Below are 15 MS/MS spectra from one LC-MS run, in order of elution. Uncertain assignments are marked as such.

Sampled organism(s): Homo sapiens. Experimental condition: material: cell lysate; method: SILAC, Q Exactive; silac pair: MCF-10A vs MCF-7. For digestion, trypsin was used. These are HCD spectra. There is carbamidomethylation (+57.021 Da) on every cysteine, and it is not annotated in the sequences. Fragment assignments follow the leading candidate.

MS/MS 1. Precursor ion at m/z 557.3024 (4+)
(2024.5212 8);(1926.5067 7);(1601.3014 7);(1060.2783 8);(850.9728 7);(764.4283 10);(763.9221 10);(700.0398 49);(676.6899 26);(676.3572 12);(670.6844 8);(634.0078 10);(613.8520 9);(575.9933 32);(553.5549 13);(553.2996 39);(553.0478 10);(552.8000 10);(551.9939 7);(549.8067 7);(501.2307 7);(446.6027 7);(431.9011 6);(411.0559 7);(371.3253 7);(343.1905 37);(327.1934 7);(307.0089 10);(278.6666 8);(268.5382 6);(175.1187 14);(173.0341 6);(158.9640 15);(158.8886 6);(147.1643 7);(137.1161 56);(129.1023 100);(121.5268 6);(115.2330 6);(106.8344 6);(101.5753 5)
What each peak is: y1+ +R at 175.1187, y4++ +PQR at 278.6666, y5++ +E at 343.1905, y10++ at 613.8520, y13++ +GDK at 763.9221, y15+++ +AK at 575.9933, y18+++ +EGD at 676.3572, y19+++ +A at 700.0398, b5+ at 501.2307, precursor-H2O++++ at 552.8000, precursor-NH3++++ at 553.0478, y18+++ M+1 at 676.6899, y13++ M+1 at 764.4283
Best hit: KAEGDAKGDKAKVKDEPQRR (90%)
Precursor error: -3.2 ppm | From protein: Non-histone chromosomal protein HMG-17 (HMGN2, P05204) | Organism: Homo sapiens | Neutral mass: 2225.180 Da

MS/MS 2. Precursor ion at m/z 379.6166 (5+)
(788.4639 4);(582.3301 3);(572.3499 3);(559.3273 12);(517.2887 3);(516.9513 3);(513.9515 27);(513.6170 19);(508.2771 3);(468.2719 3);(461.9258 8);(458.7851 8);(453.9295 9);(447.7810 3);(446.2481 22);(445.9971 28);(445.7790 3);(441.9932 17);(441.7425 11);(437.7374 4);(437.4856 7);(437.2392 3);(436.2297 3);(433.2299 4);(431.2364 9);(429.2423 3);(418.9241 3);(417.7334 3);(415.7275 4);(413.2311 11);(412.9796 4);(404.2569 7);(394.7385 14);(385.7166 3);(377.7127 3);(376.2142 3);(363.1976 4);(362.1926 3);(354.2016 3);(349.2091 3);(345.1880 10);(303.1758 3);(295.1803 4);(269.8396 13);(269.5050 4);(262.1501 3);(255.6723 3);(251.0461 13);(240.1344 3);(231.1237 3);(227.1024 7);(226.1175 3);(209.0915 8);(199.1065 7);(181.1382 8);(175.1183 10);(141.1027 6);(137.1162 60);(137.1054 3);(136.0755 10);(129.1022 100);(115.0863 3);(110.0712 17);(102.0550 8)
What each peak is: y1+ +R at 175.1183, y2+ +Q at 303.1758, y3+ +Q at 431.2364, y4+ +K at 559.3273, y6+ +TK at 788.4639, y6++ at 394.7385, y7++ +K at 458.7851, y9++ +NL at 572.3499, y12+++ +HEE at 513.6170, precursor-NH3^5 at 376.2142, E immonium at 102.0550, H immonium at 110.0712, y12+++ M+1 at 513.9515
Best hit: LNKHEENLKTKKQQR (99%)
Precursor error: -4.1 ppm | From protein: Large ribosomal subunit protein uL29 (RPL35, P42766) | Organism: Homo sapiens | Neutral mass: 1893.047 Da

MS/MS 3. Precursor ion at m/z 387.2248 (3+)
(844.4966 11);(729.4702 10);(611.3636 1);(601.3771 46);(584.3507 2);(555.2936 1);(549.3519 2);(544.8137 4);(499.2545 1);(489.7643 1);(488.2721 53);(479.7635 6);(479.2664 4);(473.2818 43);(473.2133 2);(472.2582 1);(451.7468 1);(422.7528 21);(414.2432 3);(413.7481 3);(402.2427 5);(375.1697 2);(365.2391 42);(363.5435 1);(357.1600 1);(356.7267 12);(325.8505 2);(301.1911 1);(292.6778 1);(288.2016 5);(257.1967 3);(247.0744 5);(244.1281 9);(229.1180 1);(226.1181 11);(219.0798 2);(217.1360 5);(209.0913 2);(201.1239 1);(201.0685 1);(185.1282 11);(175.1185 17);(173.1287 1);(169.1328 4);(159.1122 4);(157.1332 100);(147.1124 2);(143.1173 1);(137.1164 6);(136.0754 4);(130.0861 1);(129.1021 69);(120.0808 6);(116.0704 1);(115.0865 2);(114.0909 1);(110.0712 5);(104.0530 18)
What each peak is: y1+ +R at 175.1185, y2+ +I at 288.2016, y3+ +N at 402.2427, y4+ +A at 473.2818, y5+ +K at 601.3771, y5++ at 301.1911, y6+ +K at 729.4702, y6++ at 365.2391, y7+ +D at 844.4966, y7++ at 422.7528, y8++ +M at 488.2721, y8+++ at 325.8505, y9++ +I at 544.8137, y9+++ at 363.5435, b2+ +AI at 185.1282, y5-NH3+ at 584.3507, y5-NH3++ at 292.6778, y6-NH3++ at 356.7267, y7-H2O++ at 413.7481, y7-NH3++ at 414.2432, y8-H2O++ at 479.2664, y8-NH3++ at 479.7635, a2+ at 157.1332, internal MD-CO at 219.0798, internal DK at 244.1281, internal MD at 247.0744, internal KK at 257.1967, internal MDK at 375.1697, M immonium at 104.0530
Best hit: AIMDKKANIR (99%)
Precursor error: -1.5 ppm | From protein: Elongation factor 2 (EEF2, P13639) | Organism: Homo sapiens | Neutral mass: 1158.653 Da

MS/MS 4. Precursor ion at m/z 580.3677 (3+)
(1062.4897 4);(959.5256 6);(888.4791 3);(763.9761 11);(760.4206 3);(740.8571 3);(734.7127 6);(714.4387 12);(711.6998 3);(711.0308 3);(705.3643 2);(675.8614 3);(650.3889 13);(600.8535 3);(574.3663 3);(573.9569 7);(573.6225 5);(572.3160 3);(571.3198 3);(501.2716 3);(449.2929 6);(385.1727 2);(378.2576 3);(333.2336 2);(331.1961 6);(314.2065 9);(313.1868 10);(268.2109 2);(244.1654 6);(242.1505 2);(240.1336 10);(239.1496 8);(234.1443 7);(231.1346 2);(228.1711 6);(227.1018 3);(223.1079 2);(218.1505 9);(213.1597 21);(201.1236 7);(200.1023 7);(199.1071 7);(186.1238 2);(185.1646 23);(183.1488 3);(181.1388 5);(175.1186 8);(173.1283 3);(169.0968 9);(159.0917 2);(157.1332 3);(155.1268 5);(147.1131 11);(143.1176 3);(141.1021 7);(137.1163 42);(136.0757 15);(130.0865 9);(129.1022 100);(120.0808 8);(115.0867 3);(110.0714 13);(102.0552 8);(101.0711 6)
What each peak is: y1+ +K at 147.1131, y2+ +A at 218.1505, y7+ at 760.4206, y8+ +Q at 888.4791, y9+ +A at 959.5256, y11++ +LK at 600.8535, y12++ +V at 650.3889, y13++ +K at 714.4387, y14++ +V at 763.9761, b2+ +IV at 213.1597, y1-H2O+ at 129.1022, y1-NH3+ at 130.0865, y2-NH3+ at 201.1236, a2+ at 185.1646, precursor-H2O+++ at 574.3663, Q immonium at 101.0711
Best hit: IVVKVLKAQAQSQKAK (99%)
Precursor error: -0.9 ppm | From protein: Large ribosomal subunit protein eL34 (RPL34, P49207) | Organism: Homo sapiens | Neutral mass: 1738.081 Da

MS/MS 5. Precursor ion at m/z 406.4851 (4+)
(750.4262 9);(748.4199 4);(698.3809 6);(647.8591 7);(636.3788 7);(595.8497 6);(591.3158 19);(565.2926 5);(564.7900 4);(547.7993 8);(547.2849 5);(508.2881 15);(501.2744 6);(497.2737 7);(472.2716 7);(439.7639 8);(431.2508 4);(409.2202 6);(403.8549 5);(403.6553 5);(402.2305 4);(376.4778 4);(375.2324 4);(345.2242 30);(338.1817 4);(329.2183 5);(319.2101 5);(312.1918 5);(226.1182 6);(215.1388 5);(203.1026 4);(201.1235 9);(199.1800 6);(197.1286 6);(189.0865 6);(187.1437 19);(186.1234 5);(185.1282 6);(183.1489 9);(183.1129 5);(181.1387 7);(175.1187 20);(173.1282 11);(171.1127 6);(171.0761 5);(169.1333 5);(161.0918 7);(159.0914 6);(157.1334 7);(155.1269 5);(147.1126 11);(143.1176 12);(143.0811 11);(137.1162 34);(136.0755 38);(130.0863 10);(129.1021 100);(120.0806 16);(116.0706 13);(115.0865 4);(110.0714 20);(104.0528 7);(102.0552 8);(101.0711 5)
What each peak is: y1+ +R at 175.1187, y3+ +GI at 345.2242, y4+ +Y at 508.2881, y5+ +K at 636.3788, y6+ +N at 750.4262, y7++ +K at 439.7639, y8++ +D at 497.2737, y9++ +T at 547.7993, y10++ +S at 591.3158, y11++ +L at 647.8591, y12++ +T at 698.3809, b3+ +KVT at 329.2183, y7-NH3++ at 431.2508, b3-NH3+ at 312.1918, precursor-NH3++++ at 402.2305, Y immonium at 136.0755
Best hit: KVTLSTDKNKYGIR (99%)
Precursor error: -2.4 ppm | From protein: Isoleucine--tRNA ligase, cytoplasmic (IARS1, P41252) | Organism: Homo sapiens | Neutral mass: 1621.911 Da

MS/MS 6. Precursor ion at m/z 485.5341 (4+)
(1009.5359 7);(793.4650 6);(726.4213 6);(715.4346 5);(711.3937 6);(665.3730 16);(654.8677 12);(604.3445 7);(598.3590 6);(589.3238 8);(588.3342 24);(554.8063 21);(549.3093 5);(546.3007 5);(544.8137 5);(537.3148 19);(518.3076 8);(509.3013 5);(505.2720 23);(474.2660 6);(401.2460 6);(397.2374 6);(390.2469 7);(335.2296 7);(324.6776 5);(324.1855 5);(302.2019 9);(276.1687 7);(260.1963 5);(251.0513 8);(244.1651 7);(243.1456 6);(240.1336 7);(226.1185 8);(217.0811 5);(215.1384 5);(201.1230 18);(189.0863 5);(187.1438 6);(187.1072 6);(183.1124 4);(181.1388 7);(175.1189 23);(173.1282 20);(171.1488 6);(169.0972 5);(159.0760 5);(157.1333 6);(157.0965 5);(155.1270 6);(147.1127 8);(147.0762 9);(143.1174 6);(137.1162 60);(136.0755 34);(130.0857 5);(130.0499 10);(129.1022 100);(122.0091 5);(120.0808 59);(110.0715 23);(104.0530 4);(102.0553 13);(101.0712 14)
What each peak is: y1+ +R at 175.1189, y3+ +SK at 390.2469, y4+ +F at 537.3148, y5+ +Q at 665.3730, y6+ +K at 793.4650, y6++ at 397.2374, y8+ +SE at 1009.5359, y8++ at 505.2720, y9++ +V at 554.8063, y10++ +V at 604.3445, y11++ +T at 654.8677, b2+ +FK at 276.1687, b4+ +NK at 518.3076, b9++ at 509.3013, b14+++ at 546.3007, y5-H2O++ at 324.1855, y5-NH3++ at 324.6776, Q immonium at 101.0712, E immonium at 102.0553, F immonium at 120.0808
Best hit: FKNKITVVSEKQFSKR (99%)
Precursor error: +1.1 ppm | From protein: Ribosomal protein eL22-like (RPL22L1, Q6P5R6) | Organism: Homo sapiens | Neutral mass: 1938.107 Da

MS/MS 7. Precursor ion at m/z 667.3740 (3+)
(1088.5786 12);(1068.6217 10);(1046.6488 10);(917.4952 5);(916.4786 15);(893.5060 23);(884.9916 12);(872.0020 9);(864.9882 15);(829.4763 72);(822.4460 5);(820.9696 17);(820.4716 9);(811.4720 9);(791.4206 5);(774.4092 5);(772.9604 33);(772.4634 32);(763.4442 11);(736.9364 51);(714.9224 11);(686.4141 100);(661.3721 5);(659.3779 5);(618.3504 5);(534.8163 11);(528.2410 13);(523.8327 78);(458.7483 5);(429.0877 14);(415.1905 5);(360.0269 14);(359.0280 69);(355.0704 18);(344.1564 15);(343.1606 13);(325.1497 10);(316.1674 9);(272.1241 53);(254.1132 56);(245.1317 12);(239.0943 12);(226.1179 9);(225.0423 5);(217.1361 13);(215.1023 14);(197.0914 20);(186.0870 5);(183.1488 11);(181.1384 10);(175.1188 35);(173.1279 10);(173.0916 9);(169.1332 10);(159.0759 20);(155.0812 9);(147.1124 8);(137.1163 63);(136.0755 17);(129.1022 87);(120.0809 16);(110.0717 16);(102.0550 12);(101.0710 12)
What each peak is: y1+ +R at 175.1188, y8+ at 1046.6488, y8++ at 523.8327, y11++ +PLD at 686.4141, y12++ +T at 736.9364, y13++ +A at 772.4634, y14++ +N at 829.4763, y15++ +A at 864.9882, y16++ +G at 893.5060, b2+ +[Acetyl]-AT at 215.1023, b3+ +G at 272.1241, b4+ +A at 343.1606, b6+ +NA at 528.2410, y13-H2O++ at 763.4442, y14-H2O++ at 820.4716, y14-NH3++ at 820.9696, y16-NH3++ at 884.9916, b2-H2O+ at 197.0914, b3-H2O+ at 254.1132, b4-H2O+ at 325.1497, precursor-H2O+++ at 661.3721, internal AT-H2O at 155.0812, internal TG at 159.0759, internal AT at 173.0916, internal AN at 186.0870, internal TGAN at 344.1564, F immonium at 120.0809, y13++ M+1 at 772.9604
Best hit: [Acetyl]-ATGANATPLDFPSKKRKR (90%)
Precursor error: +1.9 ppm | From protein: Splicing factor 1 (SF1, Q15637) | Organism: Homo sapiens | Neutral mass: 1999.100 Da

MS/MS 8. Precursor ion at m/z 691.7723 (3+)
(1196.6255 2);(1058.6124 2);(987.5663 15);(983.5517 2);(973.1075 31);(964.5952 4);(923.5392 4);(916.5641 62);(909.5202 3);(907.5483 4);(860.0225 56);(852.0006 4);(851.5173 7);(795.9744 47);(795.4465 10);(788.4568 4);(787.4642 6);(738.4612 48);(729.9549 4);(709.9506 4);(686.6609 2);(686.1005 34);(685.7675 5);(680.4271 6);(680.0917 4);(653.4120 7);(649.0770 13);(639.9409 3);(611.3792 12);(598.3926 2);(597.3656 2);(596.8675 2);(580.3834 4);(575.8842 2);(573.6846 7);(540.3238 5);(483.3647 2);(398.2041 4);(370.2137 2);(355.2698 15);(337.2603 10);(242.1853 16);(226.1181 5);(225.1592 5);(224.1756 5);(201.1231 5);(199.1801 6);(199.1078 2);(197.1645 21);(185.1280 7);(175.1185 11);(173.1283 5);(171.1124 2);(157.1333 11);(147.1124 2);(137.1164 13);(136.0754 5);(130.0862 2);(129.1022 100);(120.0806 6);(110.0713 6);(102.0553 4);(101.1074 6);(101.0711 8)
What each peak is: y1+ +R at 175.1185, y7+ at 795.4465, y8+ +K at 923.5392, y9++ +R at 540.3238, y10++ +I at 596.8675, y11++ +I at 653.4120, y12++ +L at 709.9506, y13++ +G at 738.4612, y14++ +D at 795.9744, y15++ +K at 860.0225, y15+++ at 573.6846, y16++ +I at 916.5641, y16+++ at 611.3792, y17++ +L at 973.1075, y17+++ at 649.0770, b2+ +KL at 242.1853, b3+ +I at 355.2698, b4+ +K at 483.3647, b5+ +D at 598.3926, b10++ at 575.8842, b11++ +K at 639.9409, y13-NH3++ at 729.9549, y14-NH3++ at 787.4642, y15-NH3++ at 851.5173, y17-NH3++ at 964.5952, b2-H2O+ at 224.1756, b2-NH3+ at 225.1592, b3-H2O+ at 337.2603, b5-H2O+ at 580.3834, a1+ at 101.1074, precursor-H2O+++ at 685.7675, precursor-NH3+++ at 686.1005, internal GL at 171.1124, internal VT-CO at 173.1283, internal VT at 201.1231, H immonium at 110.0713, y10++ M+1 at 597.3656
Best hit: KLIKDGLIIRKPVTVHSR (99%)
Precursor error: +0.2 ppm | From protein: Large ribosomal subunit protein eL19 (RPL19, P84098) | Organism: Homo sapiens | Neutral mass: 2072.295 Da

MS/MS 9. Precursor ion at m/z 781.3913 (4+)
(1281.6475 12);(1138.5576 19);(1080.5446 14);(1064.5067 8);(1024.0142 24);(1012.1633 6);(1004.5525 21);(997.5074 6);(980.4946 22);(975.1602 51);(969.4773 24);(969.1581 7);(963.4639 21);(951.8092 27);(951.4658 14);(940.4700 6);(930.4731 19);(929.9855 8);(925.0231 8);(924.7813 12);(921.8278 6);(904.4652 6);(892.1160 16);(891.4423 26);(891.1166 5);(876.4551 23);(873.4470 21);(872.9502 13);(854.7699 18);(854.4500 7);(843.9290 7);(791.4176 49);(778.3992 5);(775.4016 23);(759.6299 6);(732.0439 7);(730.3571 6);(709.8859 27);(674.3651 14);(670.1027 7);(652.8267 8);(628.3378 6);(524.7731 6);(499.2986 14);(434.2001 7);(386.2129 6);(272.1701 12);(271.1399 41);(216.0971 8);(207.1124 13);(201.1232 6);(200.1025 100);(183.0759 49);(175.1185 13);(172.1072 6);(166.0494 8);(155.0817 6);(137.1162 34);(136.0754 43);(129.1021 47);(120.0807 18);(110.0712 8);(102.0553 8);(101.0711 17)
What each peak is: y1+ +R at 175.1185, y2+ +P at 272.1701, y3+ +N at 386.2129, y4+ +I at 499.2986, y5+ +E at 628.3378, y6+ +F at 775.4016, y7+ +T at 876.4551, y8+ +K at 1004.5525, y11++ +SQK at 674.3651, y12++ +A at 709.8859, y13++ +Y at 791.4176, y14++ +Y at 872.9502, y15++ +N at 929.9855, y16++ +T at 980.4946, y17++ +S at 1024.0142, y18++ +I at 1080.5446, y22+++ at 854.4500, y24+++ +YQ at 951.4658, y25+++ +A at 975.1602, b2+ +AQ at 200.1025, b3+ +A at 271.1399, b4+ +Y at 434.2001, b9+ at 963.4639, b2-NH3+ at 183.0759, a2+ at 172.1072, internal IS at 201.1232, internal TN at 216.0971, Q immonium at 101.0711, E immonium at 102.0553, F immonium at 120.0807, Y immonium at 136.0754, y14++ M+1 at 873.4470
Best hit: AQAYQTGKDISTNYYASQKKTFEINPR (99%)
Precursor error: -3.4 ppm | From protein: Endoplasmin (HSP90B1, P14625) | Organism: Homo sapiens | Neutral mass: 3121.536 Da

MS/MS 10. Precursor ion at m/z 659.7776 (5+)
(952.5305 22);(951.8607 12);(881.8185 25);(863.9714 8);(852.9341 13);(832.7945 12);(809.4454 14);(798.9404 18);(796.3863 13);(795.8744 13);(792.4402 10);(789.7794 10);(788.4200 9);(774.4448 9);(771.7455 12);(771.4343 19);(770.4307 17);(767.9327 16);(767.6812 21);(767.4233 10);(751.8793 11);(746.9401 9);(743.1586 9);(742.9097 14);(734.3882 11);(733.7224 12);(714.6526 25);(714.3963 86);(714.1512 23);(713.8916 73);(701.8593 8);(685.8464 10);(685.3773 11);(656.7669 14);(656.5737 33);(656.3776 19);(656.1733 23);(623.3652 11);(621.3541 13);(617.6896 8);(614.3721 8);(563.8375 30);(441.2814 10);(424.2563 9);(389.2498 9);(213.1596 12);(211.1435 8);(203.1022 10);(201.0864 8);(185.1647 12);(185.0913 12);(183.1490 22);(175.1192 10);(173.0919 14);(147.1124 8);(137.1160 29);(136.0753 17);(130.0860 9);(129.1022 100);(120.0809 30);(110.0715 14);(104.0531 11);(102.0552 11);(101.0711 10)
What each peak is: y1+ +R at 175.1192, y3+ +LT at 389.2498, y9++ at 563.8375, y10++ +D at 621.3541, y11++ +Q at 685.3773, y12++ +G at 713.8916, y13++ +I at 770.4307, y14++ +G at 798.9404, y20+++ at 789.7794, y21+++ +E at 832.7945, y22+++ +F at 881.8185, y24+++ +PL at 951.8607, b4+ at 441.2814, b16+++ at 623.3652, y6-NH3+ at 771.4343, y15-NH3++ at 863.9714, b2-NH3+ at 211.1435, b4-NH3+ at 424.2563, precursor-NH3^5 at 656.1733, Q immonium at 101.0711, E immonium at 102.0552, F immonium at 120.0809, precursor-NH3^5 M+1 at 656.3776, precursor-NH3^5 M+2 at 656.5737, y12++ M+1 at 714.3963
Best hit: KVVNPLFEKRPKNFGIGQDIQPKRDLTR isolated at M+1 (90%)
From protein: Large ribosomal subunit protein eL8 (RPL7A, P62424) | Organism: Homo sapiens | Neutral mass: 3293.852 Da (M+1 peak)

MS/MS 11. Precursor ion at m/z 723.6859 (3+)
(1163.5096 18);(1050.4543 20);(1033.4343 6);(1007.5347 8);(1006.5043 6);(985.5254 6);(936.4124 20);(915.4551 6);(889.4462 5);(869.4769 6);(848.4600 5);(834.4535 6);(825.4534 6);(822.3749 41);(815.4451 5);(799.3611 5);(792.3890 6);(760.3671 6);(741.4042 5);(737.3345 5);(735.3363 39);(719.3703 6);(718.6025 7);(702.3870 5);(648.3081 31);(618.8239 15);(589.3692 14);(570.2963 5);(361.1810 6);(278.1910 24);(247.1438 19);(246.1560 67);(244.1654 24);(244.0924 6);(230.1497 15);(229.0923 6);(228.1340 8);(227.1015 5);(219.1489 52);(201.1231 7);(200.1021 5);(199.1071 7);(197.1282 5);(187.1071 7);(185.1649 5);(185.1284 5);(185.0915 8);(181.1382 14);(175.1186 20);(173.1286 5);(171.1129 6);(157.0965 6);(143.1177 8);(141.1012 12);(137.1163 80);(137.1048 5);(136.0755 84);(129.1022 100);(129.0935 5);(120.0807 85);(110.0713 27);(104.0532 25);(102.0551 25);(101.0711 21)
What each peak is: y1+ +R at 175.1186, y2+ +A at 246.1560, y3+ +D at 361.1810, y6+ +GMV at 648.3081, y7+ +S at 735.3363, y8+ +S at 822.3749, y9+ +N at 936.4124, y10+ +N at 1050.4543, b2+ +FV at 247.1438, b5+ +TKI at 589.3692, b7+ +NM at 834.4535, b9+ +N[Deamidated]G at 1006.5043, y10-NH3+ at 1033.4343, a2+ at 219.1489, internal GI-CO at 143.1177, internal GI at 171.1129, internal VT-CO at 173.1286, internal VT at 201.1231, internal IN at 228.1340, internal NN at 229.0923, internal TK at 230.1497, M immonium at 104.0532, F immonium at 120.0807
Best hit: FVTKINMN[Deamidated]GINNSSGMVDAR (98%)
Precursor error: +0.2 ppm | From protein: Ubiquitin-conjugating enzyme E2 variant 2 (UBE2V2, Q15819) | Organism: Homo sapiens | Neutral mass: 2168.036 Da

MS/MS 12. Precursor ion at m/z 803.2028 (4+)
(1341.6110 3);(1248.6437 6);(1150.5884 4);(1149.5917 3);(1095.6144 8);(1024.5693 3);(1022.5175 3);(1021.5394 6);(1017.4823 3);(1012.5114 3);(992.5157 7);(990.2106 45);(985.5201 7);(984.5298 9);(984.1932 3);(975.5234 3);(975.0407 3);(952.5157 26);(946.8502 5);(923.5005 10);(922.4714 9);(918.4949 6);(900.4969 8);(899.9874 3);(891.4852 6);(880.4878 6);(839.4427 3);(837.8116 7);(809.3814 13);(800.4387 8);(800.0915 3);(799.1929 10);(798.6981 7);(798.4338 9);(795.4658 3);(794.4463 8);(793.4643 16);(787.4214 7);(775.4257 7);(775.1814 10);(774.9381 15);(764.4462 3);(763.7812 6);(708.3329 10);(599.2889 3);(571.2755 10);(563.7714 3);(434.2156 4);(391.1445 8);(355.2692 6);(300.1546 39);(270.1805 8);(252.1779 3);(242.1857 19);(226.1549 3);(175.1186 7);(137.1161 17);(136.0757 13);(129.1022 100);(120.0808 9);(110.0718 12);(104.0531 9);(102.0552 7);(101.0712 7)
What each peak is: y1+ +R at 175.1186, y3+ +MQ at 434.2156, y4+ +H at 571.2755, y5+ +H at 708.3329, y6+ +T at 809.3814, y7+ +I at 922.4714, y8+ +V at 1021.5394, y9+ +Q at 1149.5917, y13++ at 787.4214, y15++ +PK at 899.9874, y23+++ at 880.4878, y24+++ +E at 923.5005, y25+++ +S at 952.5157, y26+++ +L at 990.2106, b2+ +LK at 242.1857, b3+ +L at 355.2692, b8+ at 900.4969, y15-NH3++ at 891.4852, b7-H2O+ at 795.4658, precursor-H2O++++ at 798.6981, Q immonium at 101.0712, E immonium at 102.0552, M immonium at 104.0531, H immonium at 110.0718, y9+ M+1 at 1150.5884
Best hit: LKLSEELSGGRLKPKPIDVQVITHHMQR (99%)
Precursor error: -1.4 ppm | From protein: Actin-related protein 3 (ACTR3, P61158) | Organism: Homo sapiens | Neutral mass: 3208.782 Da

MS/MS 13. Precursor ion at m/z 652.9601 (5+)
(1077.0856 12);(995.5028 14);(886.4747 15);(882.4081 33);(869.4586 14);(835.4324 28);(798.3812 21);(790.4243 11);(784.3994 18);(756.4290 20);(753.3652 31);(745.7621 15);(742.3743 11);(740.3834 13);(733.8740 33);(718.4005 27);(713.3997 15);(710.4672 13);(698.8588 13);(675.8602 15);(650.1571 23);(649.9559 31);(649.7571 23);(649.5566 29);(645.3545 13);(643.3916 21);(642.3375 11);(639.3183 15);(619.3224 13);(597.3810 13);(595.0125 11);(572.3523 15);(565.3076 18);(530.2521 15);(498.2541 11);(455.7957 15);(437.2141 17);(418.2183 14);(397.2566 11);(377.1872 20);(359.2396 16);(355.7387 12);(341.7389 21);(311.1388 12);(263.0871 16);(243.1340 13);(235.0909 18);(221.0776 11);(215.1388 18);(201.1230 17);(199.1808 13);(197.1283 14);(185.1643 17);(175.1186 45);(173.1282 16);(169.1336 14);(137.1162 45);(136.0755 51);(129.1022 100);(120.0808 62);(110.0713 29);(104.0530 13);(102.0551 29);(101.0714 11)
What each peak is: y1+ +R at 175.1186, y3+ +FD at 437.2141, y4+ +K at 565.3076, y6+ +GM at 753.3652, y6++ at 377.1872, y7+ +E at 882.4081, y8+ +I at 995.5028, y8++ at 498.2541, y10++ +EI at 619.3224, y11++ +L at 675.8602, y12++ +E at 740.3834, y20+++ at 784.3994, b6+ at 597.3810, b7+ +I at 710.4672, b7++ at 355.7387, b9++ +TV at 455.7957, b20++ at 1077.0856, b20+++ at 718.4005, b8-H2O++ at 397.2566, a2+ at 129.1022, precursor-NH3^5 at 649.5566, internal TV-CO at 173.1282, internal IT-H2O at 197.1283, internal TV at 201.1230, internal IT at 215.1388, internal EL at 243.1340, E immonium at 102.0551, M immonium at 104.0530, F immonium at 120.0808, precursor-NH3^5 M+1 at 649.7571, precursor-NH3^5 M+2 at 649.9559, precursor-NH3^5 M+3 at 650.1571
Best hit: VGRKGVITVKDGKTLNDELEIIEGMKFDR (90%)
Precursor error: +1.3 ppm | From protein: 60 kDa heat shock protein, mitochondrial (HSPD1, P10809) | Organism: Homo sapiens | Neutral mass: 3259.764 Da

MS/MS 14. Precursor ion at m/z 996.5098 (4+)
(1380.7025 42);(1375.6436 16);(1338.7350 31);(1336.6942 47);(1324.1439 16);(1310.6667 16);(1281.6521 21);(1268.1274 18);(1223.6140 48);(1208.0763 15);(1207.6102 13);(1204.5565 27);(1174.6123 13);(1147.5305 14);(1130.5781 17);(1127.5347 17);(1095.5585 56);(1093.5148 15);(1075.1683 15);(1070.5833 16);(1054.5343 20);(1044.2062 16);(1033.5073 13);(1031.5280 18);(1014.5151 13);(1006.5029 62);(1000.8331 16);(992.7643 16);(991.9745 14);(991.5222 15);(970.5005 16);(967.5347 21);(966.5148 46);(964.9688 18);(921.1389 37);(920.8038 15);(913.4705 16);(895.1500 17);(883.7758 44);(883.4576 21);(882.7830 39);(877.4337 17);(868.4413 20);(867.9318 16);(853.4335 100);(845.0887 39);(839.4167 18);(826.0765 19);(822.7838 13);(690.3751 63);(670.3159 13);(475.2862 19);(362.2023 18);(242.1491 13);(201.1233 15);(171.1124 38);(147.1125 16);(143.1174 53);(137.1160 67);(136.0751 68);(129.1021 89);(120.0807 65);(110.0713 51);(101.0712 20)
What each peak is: y1+ +K at 147.1125, y3+ +QS at 362.2023, y4+ +I at 475.2862, y6+ +SQ at 690.3751, y7+ +Y at 853.4335, y8+ +I at 966.5148, y9+ +E at 1095.5585, y10+ +Q at 1223.6140, y11+ +I at 1336.6942, b2+ +GI at 171.1124, b12++ at 670.3159, b25++ at 1380.7025, b25+++ at 920.8038, b27+++ +QE at 1006.5029, b28+++ +I at 1044.2062, y1-H2O+ at 129.1021, a2+ at 143.1174, internal QI at 242.1491, Q immonium at 101.0712, H immonium at 110.0713, Y immonium at 136.0751, b25+++ M+1 at 921.1389
Best hit: GITGVEDKESWHGKPLPKN[Deamidated]MAEQIIQEIYSQIQSK (60%); GITGVEDKESWHGKPLPKNMAEQ[Deamidated]IIQEIYSQIQSK (25%)
The fragments leave the site open.
From protein: Transketolase (TKT, P29401) | Organism: Homo sapiens | Neutral mass: 3982.010 Da

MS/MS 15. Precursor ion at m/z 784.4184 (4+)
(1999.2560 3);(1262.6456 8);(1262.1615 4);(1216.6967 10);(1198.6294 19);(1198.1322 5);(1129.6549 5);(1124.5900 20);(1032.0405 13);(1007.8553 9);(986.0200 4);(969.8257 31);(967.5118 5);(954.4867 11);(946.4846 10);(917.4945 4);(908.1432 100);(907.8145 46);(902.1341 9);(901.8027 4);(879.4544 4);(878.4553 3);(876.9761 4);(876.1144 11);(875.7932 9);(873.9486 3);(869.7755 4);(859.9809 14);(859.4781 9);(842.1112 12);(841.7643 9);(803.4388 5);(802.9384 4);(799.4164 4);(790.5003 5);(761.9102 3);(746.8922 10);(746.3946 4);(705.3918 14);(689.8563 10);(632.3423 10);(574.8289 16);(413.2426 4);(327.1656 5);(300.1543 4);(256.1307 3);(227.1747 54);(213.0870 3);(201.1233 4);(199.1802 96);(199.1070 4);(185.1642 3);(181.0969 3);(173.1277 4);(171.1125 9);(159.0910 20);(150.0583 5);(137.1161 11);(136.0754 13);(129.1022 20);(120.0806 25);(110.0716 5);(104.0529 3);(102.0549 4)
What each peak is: y10++ at 574.8289, y11++ +D at 632.3423, y12++ +D at 689.8563, y13++ +L at 746.3946, y14++ +L at 802.9384, y15++ +L at 859.4781, y17++ +TD at 967.5118, y18++ +E at 1032.0405, y20++ +GK at 1124.5900, y21++ +F at 1198.1322, y23++ +GA at 1262.1615, y23+++ at 841.7643, y25+++ +PT at 907.8145, y27+++ +AD at 969.8257, b2+ +LL at 227.1747, b4+ +AD at 413.2426, a2+ at 199.1802, internal PT-CO at 171.1125, internal SL-CO at 173.1277, internal PT-H2O at 181.0969, internal PT at 199.1070, internal SL at 201.1233, internal DP at 213.0870, internal PTG at 256.1307, internal LAD at 300.1543, internal PTGA at 327.1656, E immonium at 102.0549, F immonium at 120.0806, y13++ M+1 at 746.8922, y14++ M+1 at 803.4388, y15++ M+1 at 859.9809, y25+++ M+1 at 908.1432, y21++ M+1 at 1198.6294
Best hit: LLADPTGAFGKETDLLLDDSLVSIFGNRR isolated at M+1 (90%)
From protein: Peroxiredoxin-5, mitochondrial (PRDX5, P30044) | Organism: Homo sapiens | Neutral mass: 3133.644 Da (M+1 peak)